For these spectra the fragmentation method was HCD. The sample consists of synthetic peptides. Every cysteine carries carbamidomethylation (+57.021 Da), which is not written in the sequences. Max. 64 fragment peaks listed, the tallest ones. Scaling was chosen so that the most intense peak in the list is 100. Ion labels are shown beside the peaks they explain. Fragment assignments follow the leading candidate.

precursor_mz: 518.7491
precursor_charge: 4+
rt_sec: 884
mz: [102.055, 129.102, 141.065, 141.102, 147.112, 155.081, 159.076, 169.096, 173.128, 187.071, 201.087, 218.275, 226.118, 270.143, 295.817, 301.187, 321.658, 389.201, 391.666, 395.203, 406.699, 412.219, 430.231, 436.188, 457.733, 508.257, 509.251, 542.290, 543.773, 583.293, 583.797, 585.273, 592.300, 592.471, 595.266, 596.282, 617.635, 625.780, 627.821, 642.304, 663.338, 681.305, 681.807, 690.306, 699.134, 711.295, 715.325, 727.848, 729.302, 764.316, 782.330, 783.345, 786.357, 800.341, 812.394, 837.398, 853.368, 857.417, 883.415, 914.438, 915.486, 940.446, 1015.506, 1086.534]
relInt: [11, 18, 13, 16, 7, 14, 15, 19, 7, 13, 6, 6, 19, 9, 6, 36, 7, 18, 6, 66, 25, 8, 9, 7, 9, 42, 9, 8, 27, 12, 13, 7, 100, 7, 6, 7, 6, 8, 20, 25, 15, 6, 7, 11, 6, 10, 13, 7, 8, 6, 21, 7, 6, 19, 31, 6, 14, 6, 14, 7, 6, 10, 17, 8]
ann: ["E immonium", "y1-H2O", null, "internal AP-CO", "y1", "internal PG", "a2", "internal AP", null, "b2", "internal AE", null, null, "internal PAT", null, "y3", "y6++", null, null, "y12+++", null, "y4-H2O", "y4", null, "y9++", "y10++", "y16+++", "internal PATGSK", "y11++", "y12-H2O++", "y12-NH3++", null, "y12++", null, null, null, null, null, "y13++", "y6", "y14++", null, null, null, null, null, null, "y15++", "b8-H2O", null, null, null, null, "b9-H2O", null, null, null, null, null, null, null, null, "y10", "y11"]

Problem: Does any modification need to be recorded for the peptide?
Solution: No.

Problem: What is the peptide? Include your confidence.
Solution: GEGTTTAEAAPATGSKPDEPGK - 99%

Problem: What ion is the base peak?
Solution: The peak at m/z 592.300 is the ion y12++, which here means the last 12 residues (PATGSKPDEPGK), charge 2+.

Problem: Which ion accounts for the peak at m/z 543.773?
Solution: The peak at m/z 543.773 is the ion y11++, which here means the last 11 residues (ATGSKPDEPGK), charge 2+.